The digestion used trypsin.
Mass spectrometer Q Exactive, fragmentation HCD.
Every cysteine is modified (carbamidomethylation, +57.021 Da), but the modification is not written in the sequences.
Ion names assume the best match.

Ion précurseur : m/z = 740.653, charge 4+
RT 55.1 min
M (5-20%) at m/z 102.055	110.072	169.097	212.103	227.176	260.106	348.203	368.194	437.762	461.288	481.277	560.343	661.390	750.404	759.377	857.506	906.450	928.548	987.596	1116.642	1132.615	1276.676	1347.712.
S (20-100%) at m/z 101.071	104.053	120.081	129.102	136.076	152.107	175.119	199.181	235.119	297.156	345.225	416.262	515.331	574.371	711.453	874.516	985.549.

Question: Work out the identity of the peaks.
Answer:
ion	m/z
y1+	175.119
y3+	345.225
y4+	416.262
y5+	515.331
y6+	711.453
y7+	874.516
y7++	437.762
y8+	987.596
y9+	1116.642
y10+	1276.676
y11+	1347.712
b2+	227.176
b4+	461.288
b5+	574.371
b9+	985.549
b10+	1132.615
b14++	750.404
a2+	199.181
int PA	169.097
int PH	235.119
int PAQ	297.156
int LPH	348.203
int PAQA	368.194
int PAQAL	481.277
imm Q	101.071
imm E	102.055
imm H	110.072
imm F	120.081
imm Y	136.076

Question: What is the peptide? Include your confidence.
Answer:
1) LLPHIPADQFPAQALACELYK[Crotonyl]VAGIR (prob. 0.99)

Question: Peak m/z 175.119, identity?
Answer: m/z: 175.119 | Ion: y1+ | Description: the last residue (R), charge 1+